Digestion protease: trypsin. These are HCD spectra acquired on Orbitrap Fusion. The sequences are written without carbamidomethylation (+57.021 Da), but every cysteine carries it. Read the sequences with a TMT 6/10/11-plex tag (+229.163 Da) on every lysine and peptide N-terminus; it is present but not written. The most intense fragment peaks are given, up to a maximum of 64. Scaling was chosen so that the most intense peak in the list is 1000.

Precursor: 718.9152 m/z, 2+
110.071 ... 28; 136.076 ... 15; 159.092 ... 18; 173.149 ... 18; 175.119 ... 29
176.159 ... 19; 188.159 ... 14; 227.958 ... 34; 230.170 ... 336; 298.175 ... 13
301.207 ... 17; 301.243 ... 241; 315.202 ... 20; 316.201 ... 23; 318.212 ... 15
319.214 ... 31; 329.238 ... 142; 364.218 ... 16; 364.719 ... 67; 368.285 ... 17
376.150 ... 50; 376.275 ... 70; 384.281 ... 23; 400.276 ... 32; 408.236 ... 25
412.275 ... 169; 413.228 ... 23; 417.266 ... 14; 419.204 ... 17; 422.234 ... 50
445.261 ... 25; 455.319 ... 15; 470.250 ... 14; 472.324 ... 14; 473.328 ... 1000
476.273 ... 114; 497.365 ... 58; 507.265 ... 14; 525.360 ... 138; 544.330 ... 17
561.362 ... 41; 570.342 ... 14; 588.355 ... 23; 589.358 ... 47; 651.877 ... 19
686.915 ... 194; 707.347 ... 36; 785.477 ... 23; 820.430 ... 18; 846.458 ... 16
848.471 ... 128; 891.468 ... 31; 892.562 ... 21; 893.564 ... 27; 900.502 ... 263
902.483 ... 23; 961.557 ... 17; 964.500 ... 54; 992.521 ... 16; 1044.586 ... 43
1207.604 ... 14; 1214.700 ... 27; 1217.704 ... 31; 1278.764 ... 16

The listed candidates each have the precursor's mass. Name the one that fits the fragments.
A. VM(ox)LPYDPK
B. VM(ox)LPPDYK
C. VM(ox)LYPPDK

The answer is A, VM(ox)LPYDPK.

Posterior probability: 99%
Peak identities:
| m/z | ion |
|---|---|
| 376.275 | y(1)+ +K |
| 473.328 | y(2)+ +P |
| 588.355 | y(3)+ +D |
| 848.471 | y(5)+ +PY |
| 961.557 | y(6)+ +L |
| 329.238 | b(1)+ +V |
| 476.273 | b(2)+ +M(ox) |
| 589.358 | b(3)+ +L |
| 964.500 | b(6)+ +PYD |
| 455.319 | y(2)-H2O+ |
| 570.342 | y(3)-H2O+ |
| 1044.586 | y(7)-CH4SO+ |
| 412.275 | b(2)-CH4SO+ |
| 525.360 | b(3)-CH4SO+ |
| 785.477 | b(5)-CH4SO+ |
| 900.502 | b(6)-CH4SO+ |
| 301.243 | a(1)+ |
| 561.362 | a(3)+ |
| 686.915 | p-CH4SO++ |
| 376.150 | internal-PYD |
| 136.076 | imm Y |
| 230.170 | tag ion |